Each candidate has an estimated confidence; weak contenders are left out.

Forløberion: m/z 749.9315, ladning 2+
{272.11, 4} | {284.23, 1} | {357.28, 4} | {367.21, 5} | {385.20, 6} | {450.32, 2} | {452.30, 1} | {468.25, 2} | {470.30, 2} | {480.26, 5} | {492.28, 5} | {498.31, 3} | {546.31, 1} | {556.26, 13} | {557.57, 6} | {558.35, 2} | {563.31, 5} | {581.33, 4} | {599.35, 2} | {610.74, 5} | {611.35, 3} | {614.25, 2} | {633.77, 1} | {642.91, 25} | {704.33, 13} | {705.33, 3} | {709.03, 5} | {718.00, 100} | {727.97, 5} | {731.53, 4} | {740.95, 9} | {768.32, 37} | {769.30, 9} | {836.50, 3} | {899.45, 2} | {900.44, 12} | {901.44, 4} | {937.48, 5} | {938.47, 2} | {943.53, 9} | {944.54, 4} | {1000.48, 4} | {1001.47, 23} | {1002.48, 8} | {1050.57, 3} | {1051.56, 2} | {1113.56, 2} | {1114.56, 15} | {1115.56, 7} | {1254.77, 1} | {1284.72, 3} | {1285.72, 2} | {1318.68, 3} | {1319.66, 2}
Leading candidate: TIGILTK[Label:2H(4)]PDLM[Oxidation]DR[Label:13C(6)] - 99%
Mods: a SILAC label on K7, oxidation on M11 and a heavy SILAC label on R13
Monoisotopic mass: 1497.8470 Da
Error: +1.0 ppm
Protein: Interferon-induced GTP-binding protein Mx2 (MX2, P20592)
Location: 289-301
Taxon: Homo sapiens
Precursor neutral mass: 1497.848 Da
Order taken from the database: T1-I2, P8-D9, L10-D12
Identified fragments: 556.26 (y4); 768.32 (y6); 900.44 (y7); 1001.47 (y8); 1114.56 (y9); 1284.72 (y11); 642.91 (y11++); 272.11 (b3); 385.20 (b4); 498.31 (b5); 599.35 (b6); 731.53 (b7); 943.53 (b9); 1318.68 (b12); 492.28 (y8-H2O++); 367.21 (b4-H2O); 480.26 (b5-H2O); 581.33 (b6-H2O); 357.28 (a4); 740.95 (precursor-H2O++); 769.30 (y6 isotope); 901.44 (y7 isotope); 944.54 (b9 isotope); 1002.48 (y8 isotope); 1115.56 (y9 isotope); 1285.72 (y11 isotope); 1319.66 (b12 isotope)

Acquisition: The sample analysed here came from Homo sapiens. Conditions of this sample: strain: 293T; material: cell lysate; extract: streptavidin affinity purification. Proteolytic enzyme: trypsin. MS/MS acquired on LTQ Orbitrap Velos. Expect fragment mass errors of up to 0.5 m/z.